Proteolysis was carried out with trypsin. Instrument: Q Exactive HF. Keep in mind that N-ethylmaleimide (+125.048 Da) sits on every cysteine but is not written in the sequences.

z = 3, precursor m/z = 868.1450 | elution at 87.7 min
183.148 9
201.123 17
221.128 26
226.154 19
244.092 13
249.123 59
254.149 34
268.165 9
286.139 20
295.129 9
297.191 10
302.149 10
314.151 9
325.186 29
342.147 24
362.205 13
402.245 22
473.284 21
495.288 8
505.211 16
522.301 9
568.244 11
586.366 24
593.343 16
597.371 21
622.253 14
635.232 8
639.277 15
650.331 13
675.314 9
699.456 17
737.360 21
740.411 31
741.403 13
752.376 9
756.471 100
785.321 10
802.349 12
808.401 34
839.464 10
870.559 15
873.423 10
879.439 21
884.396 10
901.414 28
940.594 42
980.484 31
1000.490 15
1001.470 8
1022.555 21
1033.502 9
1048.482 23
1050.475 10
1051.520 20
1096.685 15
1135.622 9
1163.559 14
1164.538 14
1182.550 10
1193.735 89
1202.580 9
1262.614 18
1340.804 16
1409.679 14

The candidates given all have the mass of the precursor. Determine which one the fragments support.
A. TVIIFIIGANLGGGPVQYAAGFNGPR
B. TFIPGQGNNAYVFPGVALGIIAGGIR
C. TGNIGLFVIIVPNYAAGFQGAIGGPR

B
Matches among the b and y ions: 2 for A, 16 for B and 0 for C.

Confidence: very strong
Identified fragments:
ion	m/z
a2	221.128
b2	249.123
int(PGV)	254.149
int(IPG)	268.165
int(FPG)	302.149
int(PGVA)	325.186
b3	362.205
y4	402.245
y5	473.284
int(PGVALG)	495.288
int(PGQGNN)	568.244
y6	586.366
y13^2+	597.371
y7	699.456
y8	756.471
y10	940.594
b10	1000.490
y12	1096.685
b11	1163.559
y13	1193.735
b12	1262.614
y14	1340.804
b13	1409.679